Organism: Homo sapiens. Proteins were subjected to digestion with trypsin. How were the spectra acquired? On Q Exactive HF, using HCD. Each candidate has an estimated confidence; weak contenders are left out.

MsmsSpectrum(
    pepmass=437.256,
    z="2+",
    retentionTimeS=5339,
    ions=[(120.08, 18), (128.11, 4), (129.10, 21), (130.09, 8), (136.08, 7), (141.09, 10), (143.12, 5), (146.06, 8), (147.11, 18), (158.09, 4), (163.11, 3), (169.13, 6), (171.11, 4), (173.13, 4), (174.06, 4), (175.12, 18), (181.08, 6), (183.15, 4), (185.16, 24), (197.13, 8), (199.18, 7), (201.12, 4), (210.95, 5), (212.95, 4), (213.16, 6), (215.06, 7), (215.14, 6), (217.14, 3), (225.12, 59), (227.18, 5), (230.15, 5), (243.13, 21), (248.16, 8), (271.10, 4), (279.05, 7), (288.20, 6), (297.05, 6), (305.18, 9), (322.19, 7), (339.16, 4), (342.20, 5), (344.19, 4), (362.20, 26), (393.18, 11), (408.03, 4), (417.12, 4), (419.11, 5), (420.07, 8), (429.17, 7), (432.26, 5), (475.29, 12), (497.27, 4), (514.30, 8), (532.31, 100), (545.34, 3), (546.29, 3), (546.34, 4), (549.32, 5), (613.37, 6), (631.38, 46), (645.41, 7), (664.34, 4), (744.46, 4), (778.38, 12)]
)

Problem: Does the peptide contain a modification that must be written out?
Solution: Yes, the following: acetylation on the N-terminus.

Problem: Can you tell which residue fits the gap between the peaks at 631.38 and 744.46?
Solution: The separation is 113.08, consistent with leucine or isoleucine (L/I) at residue mass 113.08.

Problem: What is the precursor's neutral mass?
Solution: Neutral mass: 872.497 Da; formula: (m/z − 1.00728) × 2.

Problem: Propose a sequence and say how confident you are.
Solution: [Acetyl]-SLVGLGGTK
Confidence: highly likely

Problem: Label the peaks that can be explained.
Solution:
- 147.11: y1
- 248.16: y2
- 305.18: y3
- 362.20: y4
- 475.29: y5
- 532.31: y6
- 631.38: y7
- 744.46: y8
- 243.13: b2
- 342.20: b3
- 129.10: y1-H2O
- 130.09: y1-NH3
- 230.15: y2-H2O
- 344.19: y4-H2O
- 514.30: y6-H2O
- 613.37: y7-H2O
- 225.12: b2-H2O
- 215.14: a2
- 143.12: int(GL-CO)
- 171.11: int(GL)
- 185.16: int(LV-CO)
- 213.16: int(LV)